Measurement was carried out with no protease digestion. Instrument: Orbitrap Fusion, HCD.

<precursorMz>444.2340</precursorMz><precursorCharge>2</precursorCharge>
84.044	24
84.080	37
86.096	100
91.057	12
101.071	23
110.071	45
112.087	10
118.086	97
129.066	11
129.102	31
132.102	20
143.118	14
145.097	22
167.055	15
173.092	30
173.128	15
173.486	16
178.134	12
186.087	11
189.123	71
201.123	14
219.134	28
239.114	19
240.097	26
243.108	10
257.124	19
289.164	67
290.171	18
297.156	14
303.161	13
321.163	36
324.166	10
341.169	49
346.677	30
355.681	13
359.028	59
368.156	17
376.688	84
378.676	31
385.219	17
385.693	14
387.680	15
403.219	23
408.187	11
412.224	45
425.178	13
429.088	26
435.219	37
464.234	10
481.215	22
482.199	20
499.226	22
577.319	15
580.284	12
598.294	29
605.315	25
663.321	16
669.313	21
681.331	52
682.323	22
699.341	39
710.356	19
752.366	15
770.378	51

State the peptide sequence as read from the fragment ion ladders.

For the precursor at m/z 444.2340 in charge state 2+, the neutral mass is 886.453 Da.

Take water plus a proton (19.018) as the start and read the y series from the C-terminus:
y1 118.086: +99.068 = V
y2 189.123: +71.037 = A
y3 290.171: +101.048 = T
MH+ exceeds the last y ion by 597.29, corresponding to a stretch that the mass alone does not identify

Series: b; read from: N-terminus; start: a proton (1.007):
b2 257.124: +256.117 = perhaps Q + Q
b(n) 499.226: +242.102 = possibly N + Q
b(n) 598.294: +99.068 = V
b(n) 699.341: +101.047 = T
b(n) 770.378: +71.037 = A
Gap from the last b ion to MH+ - H2O: 99.07 = V

Result: [gap 256.117][gap 242.102]VTAV, incomplete where a mass is shown.

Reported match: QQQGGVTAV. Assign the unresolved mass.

The gap of 256.117 is QQ, calculated 256.117.
The gap of 242.102 is QGG, calculated 242.102.
Its calculated mass is 886.451 Da, and the precursor gives 886.453.

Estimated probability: 0.99
Interpreted peaks:
mz,ion
118.086,y1
189.123,y2
681.331,b7-H2O
770.378,b8
699.341,b7
598.294,b6
240.097,b2-NH3
84.044,imm Q-NH3
101.071,a1
481.215,b5-H2O
499.226,b5
482.199,b5-NH3
239.114,b2-H2O
257.124,b2
290.171,y3
368.156,b3-NH3
752.366,b8-H2O
425.178,b4-NH3
580.284,b6-H2O
243.108,int QGG